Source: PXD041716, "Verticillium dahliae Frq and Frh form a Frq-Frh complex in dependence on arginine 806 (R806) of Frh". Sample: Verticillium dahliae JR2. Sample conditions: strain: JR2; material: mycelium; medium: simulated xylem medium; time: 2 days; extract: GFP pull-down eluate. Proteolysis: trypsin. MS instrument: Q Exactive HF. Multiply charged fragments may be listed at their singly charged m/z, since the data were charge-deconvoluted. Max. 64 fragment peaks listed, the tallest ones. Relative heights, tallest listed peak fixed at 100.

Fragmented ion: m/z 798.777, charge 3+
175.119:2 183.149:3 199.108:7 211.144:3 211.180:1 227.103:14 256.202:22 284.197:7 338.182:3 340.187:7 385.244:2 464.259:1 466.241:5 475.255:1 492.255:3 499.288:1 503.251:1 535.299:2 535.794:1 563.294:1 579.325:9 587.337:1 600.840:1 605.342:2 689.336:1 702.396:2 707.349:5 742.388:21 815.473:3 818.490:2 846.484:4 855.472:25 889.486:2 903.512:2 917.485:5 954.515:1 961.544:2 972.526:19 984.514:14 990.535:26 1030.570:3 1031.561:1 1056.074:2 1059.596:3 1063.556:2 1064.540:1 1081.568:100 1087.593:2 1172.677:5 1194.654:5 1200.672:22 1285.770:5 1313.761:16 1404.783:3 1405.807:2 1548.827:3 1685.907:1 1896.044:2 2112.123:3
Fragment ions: y8 = 1081.568 | b9 = 990.535 | y6 = 855.472 | a2 = 256.202 | b11 = 1200.672 | y5 = 742.388 | b9-H2O = 972.526 | b12 = 1313.761 | y7 = 984.514 | int(PE) = 227.103 | y4 = 579.325 | int(PE-CO) = 199.108 | int(LPE) = 340.187 | b2 = 284.197 | y9 = 1194.654 | a11 = 1172.677 | y3 = 466.241 | a12 = 1285.770 | b7 = 846.484 | int(PLHGS) = 492.255 | y11 = 1404.783 | y2 = 338.182 | int(PL-CO) = 183.149 | y13 = 1548.827 | int(PL) = 211.144 | a10 = 1059.596 | y1 = 175.119 | b10 = 1087.593 | y18++ = 1056.074 | y8-H2O = 1063.556 | b8 = 903.512 | b3 = 385.244 | b10-H2O++ = 535.299 | y16 = 1896.044 | a7 = 818.490 | y8-NH3 = 1064.540 | int(PELY) = 503.251 | b11++ = 600.840 | y14 = 1685.907 | b4 = 499.288
Call: [Carbamidomethyl]-LLTNPLHGSPLLPELYLQYR
Confidence: medium, 65%
Precursor neutral mass: 2393.309 Da